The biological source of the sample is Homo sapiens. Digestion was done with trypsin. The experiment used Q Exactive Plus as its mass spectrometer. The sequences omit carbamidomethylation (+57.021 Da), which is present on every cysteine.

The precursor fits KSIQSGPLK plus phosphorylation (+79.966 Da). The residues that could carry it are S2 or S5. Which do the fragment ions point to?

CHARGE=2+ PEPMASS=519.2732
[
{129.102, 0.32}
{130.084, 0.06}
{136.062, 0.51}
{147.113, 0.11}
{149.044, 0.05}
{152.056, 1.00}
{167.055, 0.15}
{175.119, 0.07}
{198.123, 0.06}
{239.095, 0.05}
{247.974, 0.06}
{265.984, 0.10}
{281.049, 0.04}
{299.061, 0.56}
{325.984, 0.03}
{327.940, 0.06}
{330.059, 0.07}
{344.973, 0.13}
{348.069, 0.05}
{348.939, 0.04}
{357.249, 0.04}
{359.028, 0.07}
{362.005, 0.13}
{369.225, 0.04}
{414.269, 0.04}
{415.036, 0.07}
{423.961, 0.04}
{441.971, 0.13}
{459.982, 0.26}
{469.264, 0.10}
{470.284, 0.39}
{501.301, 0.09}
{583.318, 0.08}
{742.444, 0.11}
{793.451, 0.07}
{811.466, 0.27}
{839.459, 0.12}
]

Looking at y5 at 501.301 and y7 at 742.444, the match is with S2, not with S5. The peptide is KS[Phospho]IQSGPLK, with the modification on S2.

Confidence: confident, 99%
Fragment ions: y1 at 147.113 | y3 at 357.249 | y4 at 414.269 | y5 at 501.301 | y7 at 742.444 | y1-H2O at 129.102 | y8-H3PO4 at 811.466 | b2-H3PO4 at 198.123 | b6-H3PO4 at 583.318 | b8-H3PO4 at 793.451 | parent-H3PO4^2 at 470.284